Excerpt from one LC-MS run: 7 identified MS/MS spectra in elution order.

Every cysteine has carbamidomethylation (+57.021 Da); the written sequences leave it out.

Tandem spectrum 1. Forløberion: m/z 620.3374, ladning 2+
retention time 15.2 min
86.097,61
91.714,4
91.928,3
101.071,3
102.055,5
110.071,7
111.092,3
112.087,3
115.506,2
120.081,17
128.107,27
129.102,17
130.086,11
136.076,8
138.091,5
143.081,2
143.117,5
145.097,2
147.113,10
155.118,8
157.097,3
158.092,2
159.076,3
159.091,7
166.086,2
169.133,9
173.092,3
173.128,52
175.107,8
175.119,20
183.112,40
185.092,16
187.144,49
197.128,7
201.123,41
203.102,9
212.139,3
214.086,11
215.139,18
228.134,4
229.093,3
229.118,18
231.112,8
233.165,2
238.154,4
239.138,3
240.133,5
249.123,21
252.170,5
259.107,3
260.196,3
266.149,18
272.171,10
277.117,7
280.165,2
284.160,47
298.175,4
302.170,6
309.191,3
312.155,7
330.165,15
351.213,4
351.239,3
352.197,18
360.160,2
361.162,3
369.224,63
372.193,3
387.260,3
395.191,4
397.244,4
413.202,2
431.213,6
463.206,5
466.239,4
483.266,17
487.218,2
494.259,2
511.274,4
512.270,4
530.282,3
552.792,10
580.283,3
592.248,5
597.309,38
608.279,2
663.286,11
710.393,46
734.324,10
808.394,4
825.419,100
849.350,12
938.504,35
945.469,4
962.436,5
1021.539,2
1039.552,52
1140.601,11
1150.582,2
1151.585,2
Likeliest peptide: VTTLDINNPPR (prob. 0.99)
Peak annotations: 175.119 = y1; 272.171 = y2; 369.224 = y3; 483.266 = y4; 597.309 = y5; 710.393 = y6; 825.419 = y7; 938.504 = y8; 1039.552 = y9; 1140.601 = y10; 201.123 = b2; 302.170 = b3; 530.282 = b5; 158.092 = y1-NH3; 351.213 = y3-H2O; 352.197 = y3-NH3; 466.239 = y4-NH3; 580.283 = y5-NH3; 808.394 = y7-NH3; 1021.539 = y9-H2O; 511.274 = y9-H2O 2+; 183.112 = b2-H2O; 284.160 = b3-H2O; 397.244 = b4-H2O; 512.270 = b5-H2O; 173.128 = a2; 175.107 = int. TT-CO; 185.092 = int. TT-H2O; 187.144 = int. TL-CO; 197.128 = int. TL-H2O; 203.102 = int. TT; 215.139 = int. TL; 228.134 = int. IN; 229.093 = int. NN; 229.118 = int. LD; 312.155 = int. TLD-H2O; 330.165 = int. TLD; 431.213 = int. TTLD; 86.097 = immonium L/I; 112.087 = immonium R-NH3

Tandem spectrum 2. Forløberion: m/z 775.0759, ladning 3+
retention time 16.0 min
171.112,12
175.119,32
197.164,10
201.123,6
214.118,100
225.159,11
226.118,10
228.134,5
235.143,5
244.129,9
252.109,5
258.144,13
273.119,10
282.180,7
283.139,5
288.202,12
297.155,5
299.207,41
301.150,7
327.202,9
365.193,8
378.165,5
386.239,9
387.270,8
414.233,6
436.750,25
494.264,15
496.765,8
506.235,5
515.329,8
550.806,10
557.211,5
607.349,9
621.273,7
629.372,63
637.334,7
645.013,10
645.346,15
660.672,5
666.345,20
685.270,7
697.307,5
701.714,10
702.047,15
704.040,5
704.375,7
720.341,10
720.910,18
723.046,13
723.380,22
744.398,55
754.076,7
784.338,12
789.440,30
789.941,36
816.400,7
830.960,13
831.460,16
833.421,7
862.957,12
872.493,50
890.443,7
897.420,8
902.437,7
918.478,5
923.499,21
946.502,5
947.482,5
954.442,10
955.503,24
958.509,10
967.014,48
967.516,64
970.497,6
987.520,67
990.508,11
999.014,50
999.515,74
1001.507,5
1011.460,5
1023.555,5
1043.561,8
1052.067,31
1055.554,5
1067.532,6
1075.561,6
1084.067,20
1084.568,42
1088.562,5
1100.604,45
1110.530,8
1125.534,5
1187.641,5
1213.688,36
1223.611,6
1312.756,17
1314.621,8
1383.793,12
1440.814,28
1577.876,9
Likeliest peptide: GVGLSGQM[Oxidation]HGAVLLDKDNQVLR (prob. 0.99)
Peak annotations: 175.119 = y1; 288.202 = y2; 387.270 = y3; 515.329 = y4; 629.372 = y5; 744.398 = y6; 872.493 = y7; 436.750 = y7 2+; 987.520 = y8; 494.264 = y8 2+; 1100.604 = y9; 550.806 = y9 2+; 1213.688 = y10; 607.349 = y10 2+; 1312.756 = y11; 1383.793 = y12; 1440.814 = y13; 720.910 = y13 2+; 1577.876 = y14; 789.440 = y14 2+; 862.957 = y15 2+; 955.503 = y17 2+; 999.014 = y18 2+; 1055.554 = y19 2+; 704.040 = y19 3+; 1084.067 = y20 2+; 723.046 = y20 3+; 214.118 = b3; 327.202 = b4; 414.233 = b5; 1011.460 = b11; 506.235 = b11 2+; 1110.530 = b12; 1223.611 = b13; 970.497 = y8-NH3; 830.960 = y15-CH4SO 2+; 918.478 = y16-NH3 2+; 923.499 = y17-CH4SO 2+; 967.014 = y18-CH4SO 2+; 990.508 = y18-NH3 2+; 1023.555 = y19-CH4SO 2+; 1052.067 = y20-CH4SO 2+; 1075.561 = y20-NH3 2+; 299.207 = a4; 386.239 = a5; 171.112 = int. GL; 201.123 = int. LS; 228.134 = int. QV; 244.129 = int. DK; 258.144 = int. GLS; 273.119 = int. SGQ; 365.193 = int. HGAV; 704.375 = y19 3+ iso1; 723.380 = y20 3+ iso1; 789.941 = y14 2+ iso1; 831.460 = y15-CH4SO 2+ iso1; 967.516 = y18-CH4SO 2+ iso1; 999.515 = y18 2+ iso1; 1084.568 = y20 2+ iso1

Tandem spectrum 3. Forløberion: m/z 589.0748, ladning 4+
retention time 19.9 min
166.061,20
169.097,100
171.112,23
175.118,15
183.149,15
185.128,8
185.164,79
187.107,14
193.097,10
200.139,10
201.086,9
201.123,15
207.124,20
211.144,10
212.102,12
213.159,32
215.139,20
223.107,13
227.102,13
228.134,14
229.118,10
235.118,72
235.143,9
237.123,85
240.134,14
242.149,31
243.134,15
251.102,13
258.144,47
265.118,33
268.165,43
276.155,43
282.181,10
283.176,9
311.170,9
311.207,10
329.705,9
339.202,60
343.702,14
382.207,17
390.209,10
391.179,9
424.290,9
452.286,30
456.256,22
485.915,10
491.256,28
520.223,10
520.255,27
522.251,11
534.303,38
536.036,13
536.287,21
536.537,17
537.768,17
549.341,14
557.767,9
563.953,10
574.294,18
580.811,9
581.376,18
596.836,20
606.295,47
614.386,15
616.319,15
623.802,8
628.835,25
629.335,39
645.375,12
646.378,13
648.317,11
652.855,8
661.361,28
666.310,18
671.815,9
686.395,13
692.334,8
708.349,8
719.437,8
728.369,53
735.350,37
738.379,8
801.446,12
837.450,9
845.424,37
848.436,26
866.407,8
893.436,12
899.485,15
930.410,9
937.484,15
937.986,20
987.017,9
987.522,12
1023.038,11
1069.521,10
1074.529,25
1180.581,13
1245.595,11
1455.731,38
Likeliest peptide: IVPAVAIPHPLGNPELSKEDEK (prob. 0.99)
Peak annotations: 276.155 = y2; 391.179 = y3; 520.223 = y4; 648.317 = y5; 735.350 = y6; 848.436 = y7; 1074.529 = y9; 537.768 = y9 2+; 1245.595 = y11; 1455.731 = y13; 728.369 = y13 2+; 485.915 = y13 3+; 845.424 = y15 2+; 563.953 = y15 3+; 937.484 = y17 2+; 987.017 = y18 2+; 536.036 = y20 4+; 213.159 = b2; 258.144 = y2-H2O; 185.164 = a2; 242.149 = int. AVA; 268.165 = int. VPA; 282.181 = int. AIP; 339.202 = int. PAVA; 382.207 = int. PLGN; 452.286 = int. PAVAI; 549.341 = int. PAVAIP; 616.319 = int. PHPLGN; 536.287 = y20 4+ iso1; 536.537 = y20 4+ iso2; 937.986 = y17 2+ iso1; 987.522 = y18 2+ iso1

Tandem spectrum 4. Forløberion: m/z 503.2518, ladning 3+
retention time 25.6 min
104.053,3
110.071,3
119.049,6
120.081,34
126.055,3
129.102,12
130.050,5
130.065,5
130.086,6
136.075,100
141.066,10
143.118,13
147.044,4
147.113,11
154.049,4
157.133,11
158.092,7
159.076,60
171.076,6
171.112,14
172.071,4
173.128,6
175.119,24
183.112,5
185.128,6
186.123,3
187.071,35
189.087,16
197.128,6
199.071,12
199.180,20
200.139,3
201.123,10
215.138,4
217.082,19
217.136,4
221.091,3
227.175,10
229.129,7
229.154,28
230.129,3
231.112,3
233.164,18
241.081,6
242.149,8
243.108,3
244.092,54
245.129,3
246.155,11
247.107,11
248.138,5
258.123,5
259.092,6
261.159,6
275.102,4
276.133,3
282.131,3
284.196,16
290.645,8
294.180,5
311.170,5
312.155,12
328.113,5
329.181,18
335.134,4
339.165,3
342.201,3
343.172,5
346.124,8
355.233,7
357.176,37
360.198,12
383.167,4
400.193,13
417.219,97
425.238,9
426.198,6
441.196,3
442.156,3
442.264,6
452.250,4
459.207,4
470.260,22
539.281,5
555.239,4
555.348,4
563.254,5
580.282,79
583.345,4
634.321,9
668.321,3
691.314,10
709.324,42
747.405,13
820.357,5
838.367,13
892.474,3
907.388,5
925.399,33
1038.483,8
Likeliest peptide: DAGLLLSEEYGNAR (prob. 0.99)
Peak annotations: 175.119 = y1; 246.155 = y2; 360.198 = y3; 417.219 = y4; 580.282 = y5; 290.645 = y5 2+; 709.324 = y6; 838.367 = y7; 925.399 = y8; 1038.483 = y9; 187.071 = b2; 244.092 = b3; 357.176 = b4; 470.260 = b5; 583.345 = b6; 158.092 = y1-NH3; 229.129 = y2-NH3; 343.172 = y3-NH3; 400.193 = y4-NH3; 563.254 = y5-NH3; 282.131 = y5-NH3 2+; 691.314 = y6-H2O; 820.357 = y7-H2O; 907.388 = y8-H2O; 339.165 = b4-H2O; 452.250 = b5-H2O; 159.076 = a2; 329.181 = a4; 442.264 = a5; 555.348 = a6; 143.118 = int. GL-CO; 171.112 = int. GL; 172.071 = int. GN; 173.128 = int. LS-CO; 183.112 = int. LS-H2O; 189.087 = int. SE-CO; 199.071 = int. SE-H2O; 199.180 = int. LL-CO; 201.123 = int. LS; 217.082 = int. SE; 221.091 = int. YG; 227.175 = int. LL; 241.081 = int. EE-H2O; 242.149 = int. AGL; 243.108 = int. GNA; 259.092 = int. EE; 284.196 = int. GLL; 328.113 = int. SEE-H2O; 335.134 = int. YGN; 346.124 = int. SEE; 355.233 = int. AGLL; 459.207 = int. LSEE; 136.075 = immonium Y

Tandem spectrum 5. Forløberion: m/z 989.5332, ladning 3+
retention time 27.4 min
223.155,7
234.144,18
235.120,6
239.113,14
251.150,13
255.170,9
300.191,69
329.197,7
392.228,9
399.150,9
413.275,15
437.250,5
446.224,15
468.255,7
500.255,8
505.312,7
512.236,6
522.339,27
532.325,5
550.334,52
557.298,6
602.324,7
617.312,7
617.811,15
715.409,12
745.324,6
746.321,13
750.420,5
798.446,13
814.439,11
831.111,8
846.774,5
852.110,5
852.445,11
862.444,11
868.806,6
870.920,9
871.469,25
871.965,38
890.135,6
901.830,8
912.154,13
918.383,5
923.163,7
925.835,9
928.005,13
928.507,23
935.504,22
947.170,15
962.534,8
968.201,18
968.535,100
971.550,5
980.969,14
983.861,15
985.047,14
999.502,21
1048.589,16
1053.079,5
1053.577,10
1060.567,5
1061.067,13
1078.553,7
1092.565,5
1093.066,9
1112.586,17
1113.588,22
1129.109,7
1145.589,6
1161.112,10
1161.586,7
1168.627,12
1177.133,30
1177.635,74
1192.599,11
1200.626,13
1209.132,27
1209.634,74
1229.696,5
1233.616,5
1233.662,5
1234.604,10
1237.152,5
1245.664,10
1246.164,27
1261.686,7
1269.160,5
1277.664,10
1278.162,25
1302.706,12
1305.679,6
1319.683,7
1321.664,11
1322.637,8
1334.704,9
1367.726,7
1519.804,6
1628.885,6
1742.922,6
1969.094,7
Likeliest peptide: SLVIHPPRPELSTAENILHM[Oxidation]LRPDSK (prob. 0.90)
Peak annotations: 234.144 = y2; 446.224 = y4; 602.324 = y5; 715.409 = y6; 862.444 = y7; 999.502 = y8; 500.255 = y8 2+; 1112.586 = y9; 1209.132 = y21 2+; 1277.664 = y22 2+; 300.191 = b3; 413.275 = b4; 550.334 = b5; 814.439 = b15 2+; 871.469 = b16 2+; 928.005 = b17 2+; 1053.079 = b19 2+; 798.446 = y7-CH4SO; 935.504 = y8-CH4SO; 468.255 = y8-CH4SO 2+; 1048.589 = y9-CH4SO; 1177.133 = y21-CH4SO 2+; 1200.626 = y21-NH3 2+; 1245.664 = y22-CH4SO 2+; 532.325 = b5-H2O; 522.339 = a5; 968.201 = p-CH4SO 3+; 983.861 = p-NH3 3+; 871.965 = b16 2+ iso1; 928.507 = b17 2+ iso1; 1053.577 = b19 2+ iso1; 1113.588 = y9 iso1; 1177.635 = y21-CH4SO 2+ iso1; 1209.634 = y21 2+ iso1; 1246.164 = y22-CH4SO 2+ iso1; 1278.162 = y22 2+ iso1

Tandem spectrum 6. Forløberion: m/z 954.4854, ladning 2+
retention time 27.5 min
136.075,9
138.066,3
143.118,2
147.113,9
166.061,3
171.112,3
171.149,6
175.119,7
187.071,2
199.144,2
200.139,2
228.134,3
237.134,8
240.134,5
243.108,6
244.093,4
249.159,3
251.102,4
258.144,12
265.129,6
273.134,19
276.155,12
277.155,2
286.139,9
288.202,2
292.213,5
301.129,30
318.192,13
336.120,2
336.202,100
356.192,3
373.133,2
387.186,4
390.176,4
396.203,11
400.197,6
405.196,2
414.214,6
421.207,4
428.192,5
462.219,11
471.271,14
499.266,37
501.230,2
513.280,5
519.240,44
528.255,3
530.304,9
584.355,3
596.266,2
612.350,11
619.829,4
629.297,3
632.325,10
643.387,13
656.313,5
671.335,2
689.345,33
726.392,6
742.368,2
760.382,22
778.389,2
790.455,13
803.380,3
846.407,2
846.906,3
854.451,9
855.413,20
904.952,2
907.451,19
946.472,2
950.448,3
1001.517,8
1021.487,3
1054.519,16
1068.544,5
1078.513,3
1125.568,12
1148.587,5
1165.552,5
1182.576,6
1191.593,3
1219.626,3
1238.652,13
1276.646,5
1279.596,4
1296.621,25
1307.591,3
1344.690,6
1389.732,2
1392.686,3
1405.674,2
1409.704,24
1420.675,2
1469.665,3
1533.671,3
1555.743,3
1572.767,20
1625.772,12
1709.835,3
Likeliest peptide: VVHYINQFFAGIGGEEK (prob. 0.99)
Peak annotations: 147.113 = y1; 276.155 = y2; 405.196 = y3; 462.219 = y4; 519.240 = y5; 632.325 = y6; 689.345 = y7; 760.382 = y8; 907.451 = y9; 1054.519 = y10; 1182.576 = y11; 1296.621 = y12; 1409.704 = y13; 1572.767 = y14; 1709.835 = y15; 855.413 = y15 2+; 904.952 = y16 2+; 199.144 = b2; 336.202 = b3; 499.266 = b4; 612.350 = b5; 726.392 = b6; 854.451 = b7; 1001.517 = b8; 1148.587 = b9; 1219.626 = b10; 1276.646 = b11; 1389.732 = b12; 258.144 = y2-H2O; 387.186 = y3-H2O; 501.230 = y5-H2O; 671.335 = y7-H2O; 742.368 = y8-H2O; 1165.552 = y11-NH3; 1279.596 = y12-NH3; 1392.686 = y13-NH3; 1555.743 = y14-NH3; 846.407 = y15-H2O 2+; 846.906 = y15-NH3 2+; 318.192 = b3-H2O; 171.149 = a2; 471.271 = a4; 584.355 = a5; 143.118 = int. GI-CO; 171.112 = int. GI; 187.071 = int. GE; 200.139 = int. IN-CO; 228.134 = int. IN; 237.134 = int. VH; 243.108 = int. NQ; 244.093 = int. GGE; 249.159 = int. YI-CO; 273.134 = int. HY-CO; 277.155 = int. YI; 301.129 = int. HY; 356.192 = int. INQ; 373.133 = int. GGEE; 390.176 = int. NQF; 400.197 = int. VHY; 414.214 = int. HYI; 513.280 = int. VHYI; 528.255 = int. HYIN; 136.075 = immonium Y

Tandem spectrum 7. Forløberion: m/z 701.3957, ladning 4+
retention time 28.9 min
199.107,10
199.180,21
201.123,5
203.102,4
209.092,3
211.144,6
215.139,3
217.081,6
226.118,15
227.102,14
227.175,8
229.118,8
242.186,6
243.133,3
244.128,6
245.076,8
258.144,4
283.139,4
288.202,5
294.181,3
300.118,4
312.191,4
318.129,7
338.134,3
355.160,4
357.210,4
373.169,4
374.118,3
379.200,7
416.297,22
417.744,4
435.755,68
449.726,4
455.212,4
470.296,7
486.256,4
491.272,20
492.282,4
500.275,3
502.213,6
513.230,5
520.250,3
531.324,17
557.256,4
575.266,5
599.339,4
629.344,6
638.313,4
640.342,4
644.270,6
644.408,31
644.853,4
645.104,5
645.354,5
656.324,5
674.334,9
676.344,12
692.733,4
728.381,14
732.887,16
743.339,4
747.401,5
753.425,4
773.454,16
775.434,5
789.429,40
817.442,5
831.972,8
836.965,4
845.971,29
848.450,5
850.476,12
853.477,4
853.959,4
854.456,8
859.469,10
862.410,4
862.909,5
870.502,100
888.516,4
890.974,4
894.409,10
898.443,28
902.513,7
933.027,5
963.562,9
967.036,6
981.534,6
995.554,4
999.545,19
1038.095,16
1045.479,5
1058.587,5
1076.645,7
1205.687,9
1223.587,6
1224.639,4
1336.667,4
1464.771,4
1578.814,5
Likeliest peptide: ILKDEEPITVRPADLIEPELDKIR (prob. 0.99)
Peak annotations: 288.202 = y2; 416.297 = y3; 531.324 = y4; 644.408 = y5; 773.454 = y6; 870.502 = y7; 435.755 = y7 2+; 999.545 = y8; 500.275 = y8 2+; 933.027 = y16 2+; 1038.095 = y18 2+; 1224.639 = y21 2+; 859.469 = y22 3+; 644.853 = y22 4+; 227.175 = b2; 470.296 = b4; 599.339 = b5; 728.381 = b6; 789.429 = b14 2+; 845.971 = b15 2+; 902.513 = b16 2+; 967.036 = b17 2+; 853.477 = y7-NH3; 981.534 = y8-H2O; 491.272 = y8-H2O 2+; 836.965 = b15-H2O 2+; 199.180 = a2; 199.107 = int. EP-CO; 201.123 = int. TV; 209.092 = int. EP-H2O; 211.144 = int. PI; 215.139 = int. IT; 217.081 = int. DE-CO; 227.102 = int. EP; 229.118 = int. DL; 242.186 = int. LK; 243.133 = int. IE; 244.128 = int. KD; 245.076 = int. DE; 294.181 = int. PIT-H2O; 312.191 = int. PIT; 355.160 = int. KDE-H2O; 357.210 = int. LKD; 373.169 = int. KDE; 374.118 = int. DEE; 455.212 = int. PELD; 486.256 = int. LKDE; 502.213 = int. KDEE; 645.104 = y22 4+ iso1; 645.354 = y22 4+ iso2
Probable co-eluting peptide: TTDVTGVVELPQGTEMVM[Oxidation]PGDHITMK (4+), giving 203.102 = b2; 318.129 = b3; 379.200 = y3; 492.282 = y4; 575.266 = b6; 629.344 = y5; 674.334 = b7; 898.443 = y8; 1045.479 = y9

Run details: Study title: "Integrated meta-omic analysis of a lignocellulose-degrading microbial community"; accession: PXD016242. Experimental condition: organism: SEM1b microbial consortium (Ruminiclostridium thermocellum, Coprothermobacter proteolyticus, Methanothermobacter thermautotrophicus and others); material: cells from culture; medium: spruce cellulose medium; time: 18 h. Enzymatic digestion was performed using trypsin. How were the spectra acquired? On Q Exactive, using HCD.